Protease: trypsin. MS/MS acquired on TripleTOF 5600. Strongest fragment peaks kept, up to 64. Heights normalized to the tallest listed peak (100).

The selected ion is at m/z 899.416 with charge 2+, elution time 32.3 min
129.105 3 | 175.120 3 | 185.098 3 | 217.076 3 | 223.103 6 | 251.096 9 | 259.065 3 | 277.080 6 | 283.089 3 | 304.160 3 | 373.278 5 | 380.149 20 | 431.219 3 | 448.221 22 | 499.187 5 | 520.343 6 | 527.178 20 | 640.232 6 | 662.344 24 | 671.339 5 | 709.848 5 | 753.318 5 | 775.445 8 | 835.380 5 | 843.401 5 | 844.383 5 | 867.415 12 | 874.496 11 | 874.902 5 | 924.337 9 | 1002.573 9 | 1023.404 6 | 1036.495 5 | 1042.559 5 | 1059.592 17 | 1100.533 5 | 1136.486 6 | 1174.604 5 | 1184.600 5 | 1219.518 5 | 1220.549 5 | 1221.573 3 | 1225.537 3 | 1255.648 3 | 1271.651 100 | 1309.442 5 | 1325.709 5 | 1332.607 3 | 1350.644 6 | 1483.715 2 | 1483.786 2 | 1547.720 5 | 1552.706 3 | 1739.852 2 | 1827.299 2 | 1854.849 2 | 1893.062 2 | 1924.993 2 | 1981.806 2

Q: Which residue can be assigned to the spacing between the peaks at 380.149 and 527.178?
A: They sit 147.029 apart, and that matches methionine (M) with oxidation (residue mass 147.035).

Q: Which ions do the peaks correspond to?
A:
m/z 175.120: y1
m/z 304.160: y2
m/z 380.149: b3
m/z 448.221: y4
m/z 499.187: a4
m/z 527.178: b4
m/z 662.344: y6
m/z 709.848: y13(2+)
m/z 867.415: prec-CH4SO(2+)
m/z 874.496: y8
m/z 924.337: b8
m/z 1023.404: b9
m/z 1042.559: y10-NH3
m/z 1059.592: y10
m/z 1136.486: b10
m/z 1174.604: y11
m/z 1219.518: b11-H2O
m/z 1271.651: y12
m/z 1332.607: b12-H2O
m/z 1547.720: y14

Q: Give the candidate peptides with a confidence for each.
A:
#1 SYEM[+15.9949]PDGQVITIGSER | very strong, 99%

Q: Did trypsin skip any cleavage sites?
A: Zero.

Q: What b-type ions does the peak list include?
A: b3, b4, b8, b9 and b10.